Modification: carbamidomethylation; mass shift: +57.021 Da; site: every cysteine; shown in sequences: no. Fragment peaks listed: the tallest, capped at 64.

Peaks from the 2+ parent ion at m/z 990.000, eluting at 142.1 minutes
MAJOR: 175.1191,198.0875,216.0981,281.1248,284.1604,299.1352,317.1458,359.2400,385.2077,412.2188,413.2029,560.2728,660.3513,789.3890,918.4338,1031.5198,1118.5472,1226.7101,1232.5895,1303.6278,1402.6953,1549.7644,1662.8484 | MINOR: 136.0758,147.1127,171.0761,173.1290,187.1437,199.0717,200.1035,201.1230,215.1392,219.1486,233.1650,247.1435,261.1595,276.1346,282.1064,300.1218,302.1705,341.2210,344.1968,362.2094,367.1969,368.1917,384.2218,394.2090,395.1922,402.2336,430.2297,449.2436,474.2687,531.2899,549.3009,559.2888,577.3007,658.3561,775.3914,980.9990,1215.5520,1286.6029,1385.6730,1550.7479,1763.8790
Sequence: QSTLFVANSIEEWDAIR
Match probability: 0.99
Theoretical neutral mass: 1977.9796 Da
Taxon: Caenorhabditis elegans
Precursor neutral mass: 1977.985 Da
Ion assignments: 1303.6278 is y(11), 1402.6953 is y(12), 1549.7644 is y(13), 359.2400 is y(3), 1232.5895 is y(10), 413.2029 is b(4)-NH3, 299.1352 is b(3)-H2O, 216.0981 is b(2), 1118.5472 is y(9), 175.1191 is y(1), 918.4338 is y(7), 317.1458 is b(3), 660.3513 is y(5), 1031.5198 is y(8), 412.2188 is b(4)-H2O, 789.3890 is y(6), 560.2728 is b(5)-NH3, 198.0875 is b(2)-H2O, 1662.8484 is y(14), 284.1604 is internal STL-H2O, 559.2888 is b(5)-H2O, 1286.6029 is y(11)-NH3, 261.1595 is internal LF, 980.9990 is precursor-H2O(2+), 775.3914 is y(13)(2+), 215.1392 is internal TL, 430.2297 is b(4), 474.2687 is y(4), 658.3561 is b(6)-H2O, 302.1705 is internal STL, 247.1435 is internal FV, 362.2094 is internal TLF, 402.2336 is a(4), 344.1968 is internal TLF-H2O, 219.1486 is internal FV-CO, 577.3007 is b(5), 201.1230 is internal SI, 1385.6730 is y(12)-NH3, 187.1437 is internal TL-CO, 173.1290 is internal SI-CO, 233.1650 is internal LF-CO, 300.1218 is b(3)-NH3, 549.3009 is a(5), 199.0717 is b(2)-NH3

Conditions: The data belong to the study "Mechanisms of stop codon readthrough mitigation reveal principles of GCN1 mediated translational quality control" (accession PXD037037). Species in the dataset: Caenorhabditis elegans and Homo sapiens. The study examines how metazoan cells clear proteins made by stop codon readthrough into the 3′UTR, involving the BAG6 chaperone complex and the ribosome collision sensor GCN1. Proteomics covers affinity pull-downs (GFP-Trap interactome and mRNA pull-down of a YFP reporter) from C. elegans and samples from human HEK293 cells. Protease for the digest: trypsin. These are HCD spectra acquired on Q Exactive HF.